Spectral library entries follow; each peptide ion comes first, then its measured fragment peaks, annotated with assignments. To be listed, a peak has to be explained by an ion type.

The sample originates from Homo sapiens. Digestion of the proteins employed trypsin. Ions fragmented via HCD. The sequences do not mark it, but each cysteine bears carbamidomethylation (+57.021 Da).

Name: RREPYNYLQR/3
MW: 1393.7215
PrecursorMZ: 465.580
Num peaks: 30
112.088 139 imm(R-NH3)
136.077 847 imm(Y)
157.110 287 b2++
158.094 220 y1-NH3
175.121 999 y1
199.109 131 internal-EP-CO
221.631 434 b3++
227.104 197 internal-EP
286.153 190 y2-NH3
296.185 130 b2-NH3
303.180 358 y2
313.211 216 b2
375.169 92 internal-PYN
400.198 162 b6-NH3++
408.712 350 b6++
416.266 481 y3
425.229 744 b3-NH3
459.910 459 precursor-NH3+++
481.734 121 b7-NH3++
490.245 455 b7++
522.284 293 b4-NH3
546.787 411 b8++
579.330 475 y4
610.815 361 b9++
619.825 265 y9++
676.347 271 y5-NH3
685.351 271 b5-NH3
693.373 448 y5
799.389 206 b6-NH3
953.497 608 y7
Confidence: 0.90

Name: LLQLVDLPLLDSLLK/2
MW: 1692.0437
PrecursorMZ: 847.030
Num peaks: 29
129.103 207 y1-H2O
130.086 162 y1-NH3
147.113 234 y1
183.149 127 internal-LP-CO
199.180 542 a2
201.123 129 internal-SL
211.144 152 internal-LP
213.159 128 internal-LV
214.155 194 internal-LQ-CO
215.102 44 internal-VD
227.175 392 b2
242.150 469 internal-LQ
260.196 37 y2
341.219 112 internal-QLV
355.234 997 b3
439.253 144 internal-DLPL
440.320 52 a4
454.304 109 internal-LQLV
460.312 220 y4
468.318 209 b4
575.340 154 y5
682.407 52 b6
688.420 57 y6
898.561 999 y8
1011.648 277 y9
1126.673 745 y10
1225.743 514 y11
1338.812 278 y12
1449.860 46 y13-NH3
Confidence: 0.99